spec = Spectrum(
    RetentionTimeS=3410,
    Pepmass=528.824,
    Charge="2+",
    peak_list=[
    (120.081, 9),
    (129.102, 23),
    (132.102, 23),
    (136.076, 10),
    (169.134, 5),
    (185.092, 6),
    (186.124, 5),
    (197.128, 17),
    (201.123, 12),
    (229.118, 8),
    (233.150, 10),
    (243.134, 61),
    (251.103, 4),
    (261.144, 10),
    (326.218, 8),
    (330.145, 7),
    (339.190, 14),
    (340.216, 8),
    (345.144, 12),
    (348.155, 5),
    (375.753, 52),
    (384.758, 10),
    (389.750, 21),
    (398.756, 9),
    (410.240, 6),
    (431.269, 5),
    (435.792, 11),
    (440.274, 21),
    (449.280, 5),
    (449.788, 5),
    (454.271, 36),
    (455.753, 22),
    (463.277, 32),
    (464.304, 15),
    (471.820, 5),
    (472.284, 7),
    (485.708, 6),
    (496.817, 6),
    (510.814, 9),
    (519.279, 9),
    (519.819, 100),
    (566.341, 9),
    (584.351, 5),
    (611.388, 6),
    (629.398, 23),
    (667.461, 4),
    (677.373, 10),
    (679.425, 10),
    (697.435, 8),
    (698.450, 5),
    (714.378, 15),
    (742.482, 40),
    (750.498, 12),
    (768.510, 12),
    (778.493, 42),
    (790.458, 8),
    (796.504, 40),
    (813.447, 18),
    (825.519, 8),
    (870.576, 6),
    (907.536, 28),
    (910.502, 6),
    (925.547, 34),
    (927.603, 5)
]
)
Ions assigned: 132.10 [y1] | 186.12 [GK internal] | 201.12 [VE-CO internal] | 229.12 [VE internal] | 243.13 [y2-H2O] | 261.14 [y2] | 340.22 [b6-H2O++] | 389.75 [b7-H2O++] | 398.76 [b7++] | 410.24 [b4-H2O] | 435.79 [y7++] | 454.27 [b8-H2O++] | 463.28 [b8++] | 464.30 [y8++] | 519.82 [parent-H2O++] | 566.34 [b5-H2O] | 584.35 [b5] | 611.39 [y5-H2O] | 629.40 [y5] | 679.43 [b6-H2O] | 697.44 [b6] | 742.48 [y6] | 768.51 [a7] | 778.49 [b7-H2O] | 796.50 [b7] | 870.58 [y7] | 907.54 [b8-H2O] | 925.55 [b8] | 927.60 [y8]
Peptide call: EGKLRLVEI
Estimated confidence: 0.99
Modifications: none
Elemental formula: C47H85N13O14
Theoretical neutral mass: 1055.6339 Da
Matched intensity: 62%
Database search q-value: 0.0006
Species: Homo sapiens
Neutral mass: 1055.633 Da
Order not fixed by the main ion series: none

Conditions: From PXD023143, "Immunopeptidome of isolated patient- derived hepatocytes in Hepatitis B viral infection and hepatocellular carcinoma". The biological material was derived from Homo sapiens. No protease digestion was performed before the peptides were measured. Acquisition details: instrument Orbitrap Fusion Lumos, fragmentation HCD.